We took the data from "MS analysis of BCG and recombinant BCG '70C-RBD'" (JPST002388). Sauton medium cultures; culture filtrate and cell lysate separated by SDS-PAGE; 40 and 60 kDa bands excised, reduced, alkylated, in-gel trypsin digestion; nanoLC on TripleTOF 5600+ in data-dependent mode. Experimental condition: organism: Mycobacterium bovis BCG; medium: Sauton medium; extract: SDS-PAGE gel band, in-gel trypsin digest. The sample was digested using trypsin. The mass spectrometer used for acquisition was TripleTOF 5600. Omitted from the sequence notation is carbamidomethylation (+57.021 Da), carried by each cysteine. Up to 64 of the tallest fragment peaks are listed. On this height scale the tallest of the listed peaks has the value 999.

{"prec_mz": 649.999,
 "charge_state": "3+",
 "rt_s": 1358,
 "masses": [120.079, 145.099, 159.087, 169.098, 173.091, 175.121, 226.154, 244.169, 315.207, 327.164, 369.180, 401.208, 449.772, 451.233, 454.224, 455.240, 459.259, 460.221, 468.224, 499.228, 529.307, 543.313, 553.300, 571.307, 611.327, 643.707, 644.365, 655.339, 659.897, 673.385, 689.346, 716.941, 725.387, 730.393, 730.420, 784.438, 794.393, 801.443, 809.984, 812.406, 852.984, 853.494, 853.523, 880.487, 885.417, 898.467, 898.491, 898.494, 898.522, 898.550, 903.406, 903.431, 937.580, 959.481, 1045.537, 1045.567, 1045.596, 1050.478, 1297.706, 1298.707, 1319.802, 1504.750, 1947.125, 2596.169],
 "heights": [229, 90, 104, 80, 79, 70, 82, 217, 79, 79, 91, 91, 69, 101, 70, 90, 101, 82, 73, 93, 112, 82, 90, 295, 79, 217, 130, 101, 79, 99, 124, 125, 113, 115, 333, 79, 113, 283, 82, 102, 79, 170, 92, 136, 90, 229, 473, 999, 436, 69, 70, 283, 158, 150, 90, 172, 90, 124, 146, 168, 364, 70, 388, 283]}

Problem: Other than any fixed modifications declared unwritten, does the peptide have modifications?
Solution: None to report.

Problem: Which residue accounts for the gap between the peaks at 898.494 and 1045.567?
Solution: Gap of 147.073 observed, consistent with residue mass 147.068 for phenylalanine (F).

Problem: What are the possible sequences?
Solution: TALDAVTACFPAGTLSGAPK
Conf.: 99%
Close rivals: none

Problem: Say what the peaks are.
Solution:
120.079 → imm(F)
145.099 → a2
169.098 → internal PA
173.091 → b2
226.154 → y2-H2O
244.169 → y2
315.207 → y3
327.164 → internal PAGT
401.208 → b4
454.224 → b5-H2O
459.259 → y5
543.313 → a6
553.300 → b6-H2O
571.307 → b6
673.385 → y7
689.346 → y14++
725.387 → b8-H2O
730.420 → y8
801.443 → y9
880.487 → y10-H2O
885.417 → b9-H2O
898.494 → y10
903.431 → b9
1045.567 → y11
1050.478 → b10

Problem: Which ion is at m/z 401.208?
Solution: You are looking at b4 at m/z 401.208, which corresponds to the first 4 residues (TALD), charge 1+.

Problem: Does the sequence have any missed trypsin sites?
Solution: No missed cleavages.

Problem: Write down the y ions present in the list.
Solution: y2, y3, y5, y7, y8, y9, y10, y11 and y14.